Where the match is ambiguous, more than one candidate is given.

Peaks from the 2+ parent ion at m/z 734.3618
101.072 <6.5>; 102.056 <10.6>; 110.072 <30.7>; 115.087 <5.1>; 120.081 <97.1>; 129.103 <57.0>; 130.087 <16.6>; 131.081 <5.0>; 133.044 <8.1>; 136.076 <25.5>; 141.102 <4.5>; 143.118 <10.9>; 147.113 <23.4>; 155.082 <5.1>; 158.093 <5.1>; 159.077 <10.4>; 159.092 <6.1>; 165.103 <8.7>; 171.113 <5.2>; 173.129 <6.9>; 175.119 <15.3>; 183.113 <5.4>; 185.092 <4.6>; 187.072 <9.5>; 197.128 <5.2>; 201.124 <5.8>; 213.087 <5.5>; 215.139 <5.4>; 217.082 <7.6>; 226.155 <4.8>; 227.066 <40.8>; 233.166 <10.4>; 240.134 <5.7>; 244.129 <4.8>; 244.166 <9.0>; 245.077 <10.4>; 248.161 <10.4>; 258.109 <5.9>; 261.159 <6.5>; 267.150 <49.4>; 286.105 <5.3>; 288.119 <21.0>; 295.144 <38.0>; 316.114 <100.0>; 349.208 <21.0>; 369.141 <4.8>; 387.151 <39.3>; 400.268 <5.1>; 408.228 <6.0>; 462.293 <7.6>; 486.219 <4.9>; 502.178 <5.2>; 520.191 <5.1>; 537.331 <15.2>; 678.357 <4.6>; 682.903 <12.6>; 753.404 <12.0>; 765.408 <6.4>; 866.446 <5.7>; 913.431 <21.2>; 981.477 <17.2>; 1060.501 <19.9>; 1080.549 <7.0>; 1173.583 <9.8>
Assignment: FFLFC[+57.0215]SEHRPK
P(correct): 99%
PTMs: carbamidomethylation on C5
Precursor error: -2.6 ppm
Bond coverage: 8 of 10
Protein's organism: Homo sapiens
Observed mass: 1466.709 Da
Peak identities:
  120.081 immonium F
  129.103 y1-H2O
  267.150 a2
  295.144 b2
  110.072 immonium H
  147.113 y1
  913.431 y7
  1060.501 y8
  130.087 y1-NH3
  537.331 y4
  753.404 y6
  102.056 immonium E
  1173.583 y9
  244.166 y2
  133.044 immonium C(cam)
  408.228 b3
  400.268 y3
  226.155 y2-H2O

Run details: organism=Homo sapiens. Sample conditions: material: peripheral blood mononuclear cells; treatment: inflammatory stimulation; extract: nuclear proteins; method: Q Exactive LC-MS/MS. The experiment used HCD for fragmentation.